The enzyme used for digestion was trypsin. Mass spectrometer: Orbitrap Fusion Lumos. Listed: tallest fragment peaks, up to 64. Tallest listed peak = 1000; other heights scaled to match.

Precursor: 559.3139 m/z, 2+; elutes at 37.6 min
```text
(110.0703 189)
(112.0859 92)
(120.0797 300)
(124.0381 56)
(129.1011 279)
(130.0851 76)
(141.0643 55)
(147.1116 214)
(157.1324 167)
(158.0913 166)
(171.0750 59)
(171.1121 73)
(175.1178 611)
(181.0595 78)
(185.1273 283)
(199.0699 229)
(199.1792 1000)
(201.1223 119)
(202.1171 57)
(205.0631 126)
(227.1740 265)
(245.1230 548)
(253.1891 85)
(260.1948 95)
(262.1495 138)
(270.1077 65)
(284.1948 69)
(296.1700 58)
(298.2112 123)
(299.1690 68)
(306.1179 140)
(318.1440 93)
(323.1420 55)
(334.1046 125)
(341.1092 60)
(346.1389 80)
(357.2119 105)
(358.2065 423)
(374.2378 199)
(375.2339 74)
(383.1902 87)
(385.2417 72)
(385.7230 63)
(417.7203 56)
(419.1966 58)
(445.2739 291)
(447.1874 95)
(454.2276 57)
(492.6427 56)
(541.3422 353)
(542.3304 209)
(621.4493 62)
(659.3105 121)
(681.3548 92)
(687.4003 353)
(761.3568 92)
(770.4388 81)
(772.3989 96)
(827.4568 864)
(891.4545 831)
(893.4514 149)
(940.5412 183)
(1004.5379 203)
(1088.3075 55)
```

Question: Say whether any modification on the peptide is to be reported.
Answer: Yes. On the peptide: oxidation on M4.

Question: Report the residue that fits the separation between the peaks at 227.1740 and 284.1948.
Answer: Difference 57.0208, in line with glycine (G) (residue mass 57.0215).

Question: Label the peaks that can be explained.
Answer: 147.1116 y1 +K; 260.1948 y2 +L; 374.2378 y3 +N; 445.2739 y4 +A; 687.4003 y6 +EL; 417.7203 y7^2+ +M[Oxidation]; 891.4545 y8 +G; 1004.5379 y9 +L; 227.1740 b2 +IL; 284.1948 b3 +G; 129.1011 y1-18; 130.0851 y1-17; 357.2119 y3-17; 770.4388 y7-64; 385.7230 y7-64^2+; 827.4568 y8-64; 940.5412 y9-64; 199.1792 a2; 299.1690 LAN internal; 318.1440 LGM[Oxidation] internal; 334.1046 GM[Oxidation]E internal; 447.1874 LGM[Oxidation]E internal

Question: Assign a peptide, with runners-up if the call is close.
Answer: ILGM[Oxidation]ELANLK, confident, 99%